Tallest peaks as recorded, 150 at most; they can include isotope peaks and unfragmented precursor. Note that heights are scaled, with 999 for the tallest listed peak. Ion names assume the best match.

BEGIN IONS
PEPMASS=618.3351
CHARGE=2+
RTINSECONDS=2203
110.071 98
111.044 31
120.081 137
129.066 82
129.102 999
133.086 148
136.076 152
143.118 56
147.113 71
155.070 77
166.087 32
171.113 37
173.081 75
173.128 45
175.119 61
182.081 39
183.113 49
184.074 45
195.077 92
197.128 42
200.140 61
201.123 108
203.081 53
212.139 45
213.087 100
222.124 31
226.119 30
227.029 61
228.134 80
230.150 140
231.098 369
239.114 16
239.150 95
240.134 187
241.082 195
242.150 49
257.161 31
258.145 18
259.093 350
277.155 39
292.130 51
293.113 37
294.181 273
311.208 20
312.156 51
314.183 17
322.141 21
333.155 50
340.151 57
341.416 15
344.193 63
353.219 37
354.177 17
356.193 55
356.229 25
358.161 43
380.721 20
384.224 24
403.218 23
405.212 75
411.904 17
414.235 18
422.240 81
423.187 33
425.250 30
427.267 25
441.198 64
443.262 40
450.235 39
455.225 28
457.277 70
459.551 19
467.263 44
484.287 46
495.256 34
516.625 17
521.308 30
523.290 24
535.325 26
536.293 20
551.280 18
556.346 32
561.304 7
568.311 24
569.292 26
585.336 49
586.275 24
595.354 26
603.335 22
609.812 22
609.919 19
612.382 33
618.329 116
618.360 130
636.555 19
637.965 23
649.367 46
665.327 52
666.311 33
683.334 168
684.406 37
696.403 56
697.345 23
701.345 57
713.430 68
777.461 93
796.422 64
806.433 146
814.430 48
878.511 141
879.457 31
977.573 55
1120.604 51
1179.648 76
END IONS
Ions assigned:
| m/z | ion |
|---|---|
| 120.081 | imm F |
| 166.087 | y1 |
| 231.098 | a2 |
| 241.082 | b2-H2O |
| 259.093 | b2 |
| 277.155 | y2-NH3 |
| 294.181 | y2 |
| 340.151 | b3-H2O |
| 344.193 | internal TKN |
| 356.193 | internal NLQ |
| 356.229 | internal KNL |
| 358.161 | b3 |
| 380.721 | y6-NH3++ |
| 405.212 | y3-NH3 |
| 422.240 | y3 |
| 441.198 | b4-H2O |
| 443.262 | internal VTKN |
| 457.277 | internal TKNL |
| 484.287 | internal KNLQ |
| 535.325 | y4 |
| 569.292 | b5-H2O |
| 649.367 | y5 |
| 683.334 | b6-H2O |
| 701.345 | b6 |
| 777.461 | y6 |
| 796.422 | b7-H2O |
| 814.430 | b7 |
| 878.511 | y7 |
| 977.573 | y8 |
Putative peptide: EEVTKNLQKF
Confidence: 99%
Could also be: none
Elemental formula: C55H90N14O18
Precursor error: -0.1 ppm
Protein match: Plectin (PLEC, Q15149)
Residues: 4056-4065
Taxon: Homo sapiens
Measured neutral mass: 1234.656 Da

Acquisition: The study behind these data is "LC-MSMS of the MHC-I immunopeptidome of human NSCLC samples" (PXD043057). The sample was taken from Homo sapiens. There was no protease digestion in this experiment. Tandem mass spectra were obtained on orbitrap.